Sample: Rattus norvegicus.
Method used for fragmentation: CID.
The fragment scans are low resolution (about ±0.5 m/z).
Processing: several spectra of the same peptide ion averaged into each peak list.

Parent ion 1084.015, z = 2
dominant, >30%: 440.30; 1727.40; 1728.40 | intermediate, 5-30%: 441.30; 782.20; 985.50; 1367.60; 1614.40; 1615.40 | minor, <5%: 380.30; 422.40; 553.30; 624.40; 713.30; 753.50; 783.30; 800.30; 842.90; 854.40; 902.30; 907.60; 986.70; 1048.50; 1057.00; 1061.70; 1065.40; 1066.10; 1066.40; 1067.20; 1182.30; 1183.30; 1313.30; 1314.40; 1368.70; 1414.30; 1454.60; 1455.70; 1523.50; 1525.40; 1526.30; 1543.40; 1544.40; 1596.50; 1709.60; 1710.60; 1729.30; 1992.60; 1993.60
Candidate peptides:
* Q(-17.03)LEEETSPDGIMTEALPPAR (almost certain)
Elemental formula: C92H147N23O35S; Monoisotopic mass: 2166.0151 Da; Backbone bonds with an ion: 7 of 19; Order taken from the database: Q1-T6, P8-I11, T13-E14, P17-R20
Fragment assignments: y4 at 440.30; y5 at 553.30; y6 at 624.40; y8 at 854.40; y9 at 985.50; y13 at 1367.60; y14 at 1454.60; b11 at 1182.30; b12 at 1313.30; b14 at 1543.40; b15 at 1614.40; b16 at 1727.40; b7-H2O at 782.20; b14-H2O at 1525.40; b16-H2O at 1709.60; y4 isotope at 441.30; b11 isotope at 1183.30; b12 isotope at 1314.40; y13 isotope at 1368.70; y14 isotope at 1455.70; b14-H2O isotope at 1526.30; b14 isotope at 1544.40; b15 isotope at 1615.40; b16 isotope at 1728.40